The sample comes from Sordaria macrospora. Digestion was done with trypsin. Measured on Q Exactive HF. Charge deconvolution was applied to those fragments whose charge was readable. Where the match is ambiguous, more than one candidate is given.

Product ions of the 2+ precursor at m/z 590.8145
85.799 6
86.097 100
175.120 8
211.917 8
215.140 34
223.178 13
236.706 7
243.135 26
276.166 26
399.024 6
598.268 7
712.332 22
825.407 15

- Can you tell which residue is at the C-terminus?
  Arginine, symbol R.

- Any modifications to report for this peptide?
  None.

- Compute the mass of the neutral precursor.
  Evaluating 2 × (m/z − 1.00728) gives 1179.614 Da.

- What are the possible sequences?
  1. ELILSSFDTR | 0.99

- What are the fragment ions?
  175.120,y1
276.166,y2
712.332,y6
825.407,y7
243.135,b2
215.140,a2
86.097,L/I immonium

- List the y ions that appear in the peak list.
  y1, y2, y6 and y7.

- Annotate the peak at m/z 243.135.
  m/z 243.135, ion b2, the first 2 residues (EL), charge 1+.

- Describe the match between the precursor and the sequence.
  theoretical_mz=590.8141; error=+0.8 ppm.

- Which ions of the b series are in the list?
  b2.